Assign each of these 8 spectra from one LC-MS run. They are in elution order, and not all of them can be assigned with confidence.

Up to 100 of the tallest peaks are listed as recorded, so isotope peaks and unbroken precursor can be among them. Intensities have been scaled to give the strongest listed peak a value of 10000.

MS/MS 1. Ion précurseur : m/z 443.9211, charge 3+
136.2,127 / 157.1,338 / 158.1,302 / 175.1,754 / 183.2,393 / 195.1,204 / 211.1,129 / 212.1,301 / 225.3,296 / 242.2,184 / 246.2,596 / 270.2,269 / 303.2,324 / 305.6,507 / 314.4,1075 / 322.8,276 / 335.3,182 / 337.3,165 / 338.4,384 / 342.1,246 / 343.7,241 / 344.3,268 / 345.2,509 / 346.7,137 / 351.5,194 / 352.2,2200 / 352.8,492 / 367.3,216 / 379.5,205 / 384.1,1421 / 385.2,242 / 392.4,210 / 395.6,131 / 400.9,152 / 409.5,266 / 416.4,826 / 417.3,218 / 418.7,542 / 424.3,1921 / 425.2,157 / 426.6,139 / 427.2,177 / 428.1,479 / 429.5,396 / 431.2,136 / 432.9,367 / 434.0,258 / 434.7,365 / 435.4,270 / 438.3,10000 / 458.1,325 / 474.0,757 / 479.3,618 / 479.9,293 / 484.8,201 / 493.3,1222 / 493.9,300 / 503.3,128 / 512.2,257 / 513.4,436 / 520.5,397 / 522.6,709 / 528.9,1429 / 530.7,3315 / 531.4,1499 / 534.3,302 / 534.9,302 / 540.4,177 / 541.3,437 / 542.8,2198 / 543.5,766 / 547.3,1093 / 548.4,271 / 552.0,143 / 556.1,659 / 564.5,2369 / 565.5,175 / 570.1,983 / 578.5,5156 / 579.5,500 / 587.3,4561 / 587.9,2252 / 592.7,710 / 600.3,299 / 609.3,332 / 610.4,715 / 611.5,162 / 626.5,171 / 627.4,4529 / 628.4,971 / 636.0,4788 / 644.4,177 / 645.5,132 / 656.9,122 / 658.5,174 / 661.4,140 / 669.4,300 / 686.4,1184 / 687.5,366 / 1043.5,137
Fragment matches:
175.1: y1
246.2: y2
345.2: y3
416.4: y4
627.4: y6
314.4: y6++
474.0: y8++
530.7: y9++
587.3: y10++
270.2: b2
547.3: b4
352.2: b5++
493.3: b8++
542.8: b9++
578.5: b10++
157.1: y1-H2O
367.3: b3-NH3
686.4: b5-NH3
384.1: b3 or y7-NH3++
438.3: p-H2O+++
417.3: y4 isotope
548.4: b4 isotope
628.4: y6 isotope
687.5: b5-NH3 isotope
Possible peptides:
1) RLNYRPNAVAR (prob. 0.99)
Mass error: -0.8 ppm; Cleavages seen: 9 of 10; From protein: Catabolite control protein A (ccpA, P67655)

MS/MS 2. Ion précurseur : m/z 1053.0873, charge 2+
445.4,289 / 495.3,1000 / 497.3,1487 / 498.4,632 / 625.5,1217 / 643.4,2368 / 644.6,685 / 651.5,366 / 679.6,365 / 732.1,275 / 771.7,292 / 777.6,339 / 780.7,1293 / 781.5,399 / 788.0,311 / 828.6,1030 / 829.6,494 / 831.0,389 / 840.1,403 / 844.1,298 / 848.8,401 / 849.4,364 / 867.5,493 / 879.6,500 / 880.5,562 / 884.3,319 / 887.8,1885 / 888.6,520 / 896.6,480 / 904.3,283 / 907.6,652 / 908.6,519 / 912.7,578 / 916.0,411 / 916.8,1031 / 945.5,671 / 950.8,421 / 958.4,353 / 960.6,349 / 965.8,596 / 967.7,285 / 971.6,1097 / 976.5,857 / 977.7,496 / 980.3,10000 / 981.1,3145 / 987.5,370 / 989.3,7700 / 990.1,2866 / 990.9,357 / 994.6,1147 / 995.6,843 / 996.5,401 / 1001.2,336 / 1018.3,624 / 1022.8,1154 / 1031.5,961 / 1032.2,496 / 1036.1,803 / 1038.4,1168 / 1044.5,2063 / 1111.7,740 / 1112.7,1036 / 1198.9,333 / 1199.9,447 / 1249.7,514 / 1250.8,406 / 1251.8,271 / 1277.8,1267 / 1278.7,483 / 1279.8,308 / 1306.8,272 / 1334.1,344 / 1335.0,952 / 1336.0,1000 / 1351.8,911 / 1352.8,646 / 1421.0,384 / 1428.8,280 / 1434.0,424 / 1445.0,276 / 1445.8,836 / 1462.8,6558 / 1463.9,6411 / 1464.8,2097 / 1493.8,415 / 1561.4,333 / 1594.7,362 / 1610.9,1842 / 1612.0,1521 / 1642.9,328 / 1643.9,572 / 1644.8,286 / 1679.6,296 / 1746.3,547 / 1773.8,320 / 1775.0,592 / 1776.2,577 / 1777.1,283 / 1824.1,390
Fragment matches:
445.4: y4
643.4: y6
771.7: y7
828.6: y8
1111.7: y10
1198.9: y11
1610.9: y15
1824.1: y17
912.7: y17++
495.3: b5
994.6: b10
1277.8: b12
1462.8: b14
780.7: b15++
887.8: b17++
980.3: b19++
625.5: y6-H2O
976.5: b10-H2O
1445.8: b14-NH3
1642.9: b16-H2O
1643.9: b16-NH3
651.5: a7
879.6: a9
1249.7: a12
644.6: y6 isotope
829.6: y8 isotope
995.6: b10 isotope
1278.7: b12 isotope
1463.9: b14 isotope
1612.0: y15 isotope
1644.8: b16-NH3 isotope
Possible peptides:
1) APIGRPSPMSPWGKPTLGKK (prob. 0.99)
Mass error: -0.7 ppm; Cleavages seen: 11 of 19; From protein: Large ribosomal subunit protein uL2 (rplB, A6QJ89)

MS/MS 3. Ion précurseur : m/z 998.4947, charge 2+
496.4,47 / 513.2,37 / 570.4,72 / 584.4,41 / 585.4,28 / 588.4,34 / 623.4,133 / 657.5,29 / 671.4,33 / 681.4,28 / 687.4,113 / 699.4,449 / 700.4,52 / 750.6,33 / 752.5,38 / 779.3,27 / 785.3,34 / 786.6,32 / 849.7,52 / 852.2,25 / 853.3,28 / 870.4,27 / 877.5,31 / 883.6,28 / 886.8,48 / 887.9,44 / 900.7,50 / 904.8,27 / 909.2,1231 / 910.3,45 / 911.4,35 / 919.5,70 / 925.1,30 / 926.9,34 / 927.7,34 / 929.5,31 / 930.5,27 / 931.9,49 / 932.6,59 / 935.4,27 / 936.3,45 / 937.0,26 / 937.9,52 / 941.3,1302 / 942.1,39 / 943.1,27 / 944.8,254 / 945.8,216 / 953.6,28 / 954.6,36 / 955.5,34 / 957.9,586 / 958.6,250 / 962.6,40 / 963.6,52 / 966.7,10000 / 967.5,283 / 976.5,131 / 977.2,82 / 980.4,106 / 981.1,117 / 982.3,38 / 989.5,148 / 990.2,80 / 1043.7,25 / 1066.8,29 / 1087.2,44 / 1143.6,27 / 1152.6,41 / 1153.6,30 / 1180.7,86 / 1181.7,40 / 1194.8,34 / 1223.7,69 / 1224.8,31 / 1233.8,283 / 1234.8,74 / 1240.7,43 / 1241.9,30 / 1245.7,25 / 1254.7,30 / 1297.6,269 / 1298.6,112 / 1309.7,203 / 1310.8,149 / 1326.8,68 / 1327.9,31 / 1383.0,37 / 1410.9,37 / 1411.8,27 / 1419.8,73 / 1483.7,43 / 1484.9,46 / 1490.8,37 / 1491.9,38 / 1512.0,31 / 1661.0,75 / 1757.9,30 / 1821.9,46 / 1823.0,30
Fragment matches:
1297.6: y11
941.3: y17++
699.4: b7
1309.7: b13
700.4: b7 isotope
1298.6: y11 isotope
1310.8: b13 isotope
Possible peptides:
1) DRAVAGEGPTLIETM[Oxidation]TYR (prob. 0.60)

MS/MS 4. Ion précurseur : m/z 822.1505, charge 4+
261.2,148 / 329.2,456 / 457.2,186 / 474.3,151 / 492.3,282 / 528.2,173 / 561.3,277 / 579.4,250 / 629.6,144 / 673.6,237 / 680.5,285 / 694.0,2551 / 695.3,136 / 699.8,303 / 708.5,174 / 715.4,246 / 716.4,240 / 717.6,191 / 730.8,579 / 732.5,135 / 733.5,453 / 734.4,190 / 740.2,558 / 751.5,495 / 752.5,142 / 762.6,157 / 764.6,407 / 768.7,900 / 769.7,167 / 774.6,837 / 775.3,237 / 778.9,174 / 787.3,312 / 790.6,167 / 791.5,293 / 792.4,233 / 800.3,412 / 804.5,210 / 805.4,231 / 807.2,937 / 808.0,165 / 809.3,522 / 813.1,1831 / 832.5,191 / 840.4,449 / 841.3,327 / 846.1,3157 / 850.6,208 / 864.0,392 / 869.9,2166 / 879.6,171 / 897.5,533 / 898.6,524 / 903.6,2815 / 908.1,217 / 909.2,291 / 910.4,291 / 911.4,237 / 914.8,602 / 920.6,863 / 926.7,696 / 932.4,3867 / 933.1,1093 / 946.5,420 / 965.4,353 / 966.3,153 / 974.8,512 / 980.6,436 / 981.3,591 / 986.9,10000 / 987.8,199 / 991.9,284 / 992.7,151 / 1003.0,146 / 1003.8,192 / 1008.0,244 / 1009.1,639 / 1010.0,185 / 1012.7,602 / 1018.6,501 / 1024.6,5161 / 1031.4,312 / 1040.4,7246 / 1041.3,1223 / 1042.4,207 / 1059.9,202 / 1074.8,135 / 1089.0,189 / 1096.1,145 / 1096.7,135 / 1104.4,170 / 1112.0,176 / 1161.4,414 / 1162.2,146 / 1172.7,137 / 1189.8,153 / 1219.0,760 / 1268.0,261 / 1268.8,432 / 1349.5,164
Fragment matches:
1040.4: y19++
694.0: y19+++
774.6: y21+++
813.1: y22+++
846.1: y23+++
869.9: y24+++
903.6: y25+++
932.4: y26+++
986.9: y27+++
1024.6: y28+++
329.2: b3
492.3: b4
579.4: b5
680.5: b6
751.5: b7
850.6: b8
965.4: b9
807.2: y22-NH3+++ or y22-H2O+++
752.5: b7 isotope
966.3: b9 isotope
Possible peptides:
1) SQIYSTAVDNQPSVDVHVLQGERPM[Oxidation]AADNK (prob. 0.99)
Mass error: -0.1 ppm; Cleavages seen: 9 of 29; From protein: Chaperone protein DnaK (dnaK, A6QHC3)

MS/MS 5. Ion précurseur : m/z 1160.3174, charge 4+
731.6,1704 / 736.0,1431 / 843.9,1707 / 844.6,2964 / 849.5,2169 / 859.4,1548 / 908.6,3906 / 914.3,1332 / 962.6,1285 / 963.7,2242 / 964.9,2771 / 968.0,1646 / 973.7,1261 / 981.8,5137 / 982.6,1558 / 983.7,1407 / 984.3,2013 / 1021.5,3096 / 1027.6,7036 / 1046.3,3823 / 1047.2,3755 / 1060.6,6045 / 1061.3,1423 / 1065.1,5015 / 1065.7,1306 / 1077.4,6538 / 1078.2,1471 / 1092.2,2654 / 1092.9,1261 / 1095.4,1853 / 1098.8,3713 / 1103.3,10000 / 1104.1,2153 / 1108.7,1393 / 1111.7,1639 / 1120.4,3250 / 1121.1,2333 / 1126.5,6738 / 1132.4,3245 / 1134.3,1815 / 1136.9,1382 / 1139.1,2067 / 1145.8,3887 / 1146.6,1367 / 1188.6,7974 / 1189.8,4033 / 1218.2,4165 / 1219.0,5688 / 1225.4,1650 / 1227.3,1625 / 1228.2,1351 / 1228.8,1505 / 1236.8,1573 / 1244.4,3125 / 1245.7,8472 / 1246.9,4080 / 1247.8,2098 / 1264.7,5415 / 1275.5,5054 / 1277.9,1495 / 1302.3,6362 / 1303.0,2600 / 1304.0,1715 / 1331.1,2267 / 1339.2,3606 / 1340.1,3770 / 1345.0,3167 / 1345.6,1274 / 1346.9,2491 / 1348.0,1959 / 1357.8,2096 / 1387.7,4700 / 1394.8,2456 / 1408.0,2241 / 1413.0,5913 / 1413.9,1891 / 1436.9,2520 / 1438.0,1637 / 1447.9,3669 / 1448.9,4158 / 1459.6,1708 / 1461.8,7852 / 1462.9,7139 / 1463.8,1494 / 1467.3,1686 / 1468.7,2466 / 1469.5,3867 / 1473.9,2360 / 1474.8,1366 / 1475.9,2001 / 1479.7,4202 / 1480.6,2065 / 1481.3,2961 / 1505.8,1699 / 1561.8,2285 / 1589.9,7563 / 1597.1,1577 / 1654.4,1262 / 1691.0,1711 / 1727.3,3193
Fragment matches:
849.5: y7
962.6: y8
1188.6: y10
1245.7: y11
1346.9: y12
1447.9: y13
963.7: y17++
1339.2: y24++
1413.0: y25++
1727.3: y30++
1461.8: b12
731.6: b12++
981.8: b16++
1046.3: b17++
1244.4: b21++
1103.3: b18++ or y29+++
1189.8: y10 isotope
1348.0: y12 isotope
1448.9: y13 isotope
1462.9: b12 isotope
Possible peptides:
1) AKELKEEHGYFEPQQFENPANPEVHELTTGPELLQQFEGK (prob. 0.99)
Mass error: +1.2 ppm; Cleavages seen: 13 of 39; From protein: Cysteine synthase (cysK, P63870)

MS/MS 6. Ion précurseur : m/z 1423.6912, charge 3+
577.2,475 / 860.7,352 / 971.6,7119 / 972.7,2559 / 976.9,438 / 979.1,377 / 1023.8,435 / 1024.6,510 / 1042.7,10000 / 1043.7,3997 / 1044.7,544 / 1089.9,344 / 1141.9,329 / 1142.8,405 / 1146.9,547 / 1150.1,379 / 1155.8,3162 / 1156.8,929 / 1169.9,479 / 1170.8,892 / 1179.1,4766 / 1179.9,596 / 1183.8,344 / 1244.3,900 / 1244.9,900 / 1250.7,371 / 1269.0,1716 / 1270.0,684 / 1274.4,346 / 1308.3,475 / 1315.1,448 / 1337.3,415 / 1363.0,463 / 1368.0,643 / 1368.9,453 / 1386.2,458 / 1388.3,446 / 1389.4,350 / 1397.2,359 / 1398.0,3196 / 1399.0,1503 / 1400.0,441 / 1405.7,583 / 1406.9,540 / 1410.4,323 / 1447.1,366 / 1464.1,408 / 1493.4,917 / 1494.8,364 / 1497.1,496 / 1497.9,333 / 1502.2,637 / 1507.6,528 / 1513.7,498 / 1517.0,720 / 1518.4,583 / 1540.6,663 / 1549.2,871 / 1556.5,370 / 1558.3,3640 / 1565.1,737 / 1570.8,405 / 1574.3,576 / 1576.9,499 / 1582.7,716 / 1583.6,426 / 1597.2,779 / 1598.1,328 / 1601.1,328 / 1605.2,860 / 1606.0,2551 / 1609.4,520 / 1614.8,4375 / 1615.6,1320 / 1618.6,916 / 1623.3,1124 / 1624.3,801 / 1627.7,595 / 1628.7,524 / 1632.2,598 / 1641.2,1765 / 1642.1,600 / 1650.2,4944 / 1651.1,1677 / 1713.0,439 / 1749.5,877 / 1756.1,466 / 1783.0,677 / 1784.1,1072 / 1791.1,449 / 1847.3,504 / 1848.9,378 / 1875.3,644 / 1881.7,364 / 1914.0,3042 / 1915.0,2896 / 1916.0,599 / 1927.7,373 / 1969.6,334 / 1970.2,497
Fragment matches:
971.6: y9
1042.7: y10
1155.8: y11
1269.0: y12
1398.0: y13
1179.1: y22++
1244.3: y23++
1783.0: b17
1914.0: b18
1650.2: b31++
1641.2: b31-H2O++
1549.2: b29-H2O++ or b29-NH3++
972.7: y9 isotope
1043.7: y10 isotope
1156.8: y11 isotope
1270.0: y12 isotope
1399.0: y13 isotope
1915.0: b18 isotope
Possible peptides:
1) TTDVTGVVHLPEGTEM[Oxidation]VMPGDNVEM[Oxidation]TVELIAPIAIEDGTR (prob. 0.70)
2) TTDVTGVVHLPEGTEMVM[Oxidation]PGDNVEM[Oxidation]TVELIAPIAIEDGTR (prob. 0.10)
3) TTDVTGVVHLPEGTEM[Oxidation]VM[Oxidation]PGDNVEMTVELIAPIAIEDGTR (prob. 0.05)
Too few site-determining ions to place the modification firmly.
From protein: Elongation factor Tu (tuf, A6QEK0)

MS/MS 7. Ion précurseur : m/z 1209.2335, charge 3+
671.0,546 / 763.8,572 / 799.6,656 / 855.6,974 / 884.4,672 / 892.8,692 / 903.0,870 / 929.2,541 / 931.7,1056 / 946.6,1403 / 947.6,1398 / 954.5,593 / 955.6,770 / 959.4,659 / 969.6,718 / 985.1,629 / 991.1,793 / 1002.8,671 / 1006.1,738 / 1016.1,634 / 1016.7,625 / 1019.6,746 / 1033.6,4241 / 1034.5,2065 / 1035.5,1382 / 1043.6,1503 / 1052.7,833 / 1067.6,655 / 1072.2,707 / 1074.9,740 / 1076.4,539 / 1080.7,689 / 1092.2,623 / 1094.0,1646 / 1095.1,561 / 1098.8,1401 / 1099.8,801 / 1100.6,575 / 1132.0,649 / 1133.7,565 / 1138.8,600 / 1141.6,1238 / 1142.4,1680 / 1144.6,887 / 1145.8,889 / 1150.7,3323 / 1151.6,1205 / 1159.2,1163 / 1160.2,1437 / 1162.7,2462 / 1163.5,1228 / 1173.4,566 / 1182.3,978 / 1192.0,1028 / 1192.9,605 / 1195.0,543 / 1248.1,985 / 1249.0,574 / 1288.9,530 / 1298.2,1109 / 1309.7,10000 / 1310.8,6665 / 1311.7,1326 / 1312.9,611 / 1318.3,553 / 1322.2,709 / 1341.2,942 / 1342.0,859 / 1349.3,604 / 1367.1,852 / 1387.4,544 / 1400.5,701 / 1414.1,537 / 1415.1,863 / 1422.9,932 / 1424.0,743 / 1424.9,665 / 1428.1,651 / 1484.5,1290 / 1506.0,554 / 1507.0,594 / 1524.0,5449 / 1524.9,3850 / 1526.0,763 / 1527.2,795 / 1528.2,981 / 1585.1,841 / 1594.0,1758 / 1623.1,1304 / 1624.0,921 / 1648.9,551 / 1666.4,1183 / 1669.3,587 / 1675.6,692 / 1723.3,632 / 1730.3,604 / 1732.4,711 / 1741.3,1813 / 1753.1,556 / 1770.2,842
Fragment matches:
799.6: y6
946.6: y7
1033.6: y8
1162.7: y9
1309.7: y10
1422.9: y11
1524.0: y12
1623.1: y13
1770.2: y14
855.6: b8
1098.8: b11
1428.1: b14
1527.2: b15
929.2: b18++
1002.8: b19++
1159.2: b22++
1341.2: b25++
1144.6: y9-H2O
1094.0: b21-H2O++
1034.5: y8 isotope
1099.8: b11 isotope
1163.5: y9 isotope
1310.8: y10 isotope
1424.0: y11 isotope
1524.9: y12 isotope
1624.0: y13 isotope
Possible peptides:
1) IKNENANAATALTDVTTQFVTIFESM[Oxidation]DNEYMK (prob. 0.55)
2) IKNENANAATALTDVTTQFVTIFESMDNEYM[Oxidation]K (prob. 0.30)
Too few site-determining ions to place the modification firmly.

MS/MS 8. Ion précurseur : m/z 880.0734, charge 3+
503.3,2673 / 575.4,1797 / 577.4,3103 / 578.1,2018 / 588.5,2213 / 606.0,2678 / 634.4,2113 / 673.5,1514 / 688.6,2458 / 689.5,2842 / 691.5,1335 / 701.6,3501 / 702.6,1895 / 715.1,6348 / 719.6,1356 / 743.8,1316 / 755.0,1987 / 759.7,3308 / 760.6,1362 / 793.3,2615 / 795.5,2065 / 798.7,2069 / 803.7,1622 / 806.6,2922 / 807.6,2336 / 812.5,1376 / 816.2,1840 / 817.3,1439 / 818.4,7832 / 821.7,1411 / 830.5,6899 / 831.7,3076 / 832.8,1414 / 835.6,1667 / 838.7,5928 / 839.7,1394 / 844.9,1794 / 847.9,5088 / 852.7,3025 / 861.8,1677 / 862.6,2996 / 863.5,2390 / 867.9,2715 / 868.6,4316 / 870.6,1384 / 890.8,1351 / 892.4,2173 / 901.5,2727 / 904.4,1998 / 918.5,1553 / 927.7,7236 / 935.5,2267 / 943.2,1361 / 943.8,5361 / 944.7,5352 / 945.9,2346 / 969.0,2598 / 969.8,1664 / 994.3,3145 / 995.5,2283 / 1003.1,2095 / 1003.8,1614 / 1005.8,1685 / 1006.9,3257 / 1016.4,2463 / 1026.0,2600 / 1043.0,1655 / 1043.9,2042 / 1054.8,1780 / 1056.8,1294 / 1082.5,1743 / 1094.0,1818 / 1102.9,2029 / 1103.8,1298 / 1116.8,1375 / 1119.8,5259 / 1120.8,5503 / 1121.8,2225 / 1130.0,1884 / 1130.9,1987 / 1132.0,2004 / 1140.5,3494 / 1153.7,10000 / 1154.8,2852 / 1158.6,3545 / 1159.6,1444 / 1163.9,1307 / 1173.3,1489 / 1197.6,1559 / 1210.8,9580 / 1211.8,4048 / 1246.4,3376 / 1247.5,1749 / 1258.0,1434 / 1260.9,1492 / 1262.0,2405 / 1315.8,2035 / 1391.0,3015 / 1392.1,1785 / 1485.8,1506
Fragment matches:
701.6: y5
830.5: y6
927.7: y7
1056.8: y8
1153.7: y9
577.4: y9++
1210.8: y10
719.6: y12++
793.3: y13++
1003.1: y17++
634.4: b5
691.5: b6
715.1: b12++
1485.8: b13
1043.0: b18++
1116.8: b19++
503.3: b4-H2O
702.6: y5 isotope
1154.8: y9 isotope
1211.8: y10 isotope
Possible peptides:
1) EM[Oxidation]EDLGFTDFNLGPEPEFFLFK (prob. 0.99)
Mass error: -0.1 ppm; Cleavages seen: 12 of 21

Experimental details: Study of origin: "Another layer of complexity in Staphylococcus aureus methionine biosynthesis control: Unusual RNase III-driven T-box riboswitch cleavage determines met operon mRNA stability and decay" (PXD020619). Source species: Staphylococcus aureus subsp. aureus str. Newman. Experimental condition: strain: Newman; material: cells; medium: chemically defined medium without methionine; treatment: methionine addition after methionine deprivation; dose: 10 mM methionine; time: 60 min after methionine addition; method: Orbitrap Elite, label-free. Proteins were subjected to digestion with trypsin. The data were collected using CID fragmentation. MS2 resolution: low (0.5 m/z tolerance).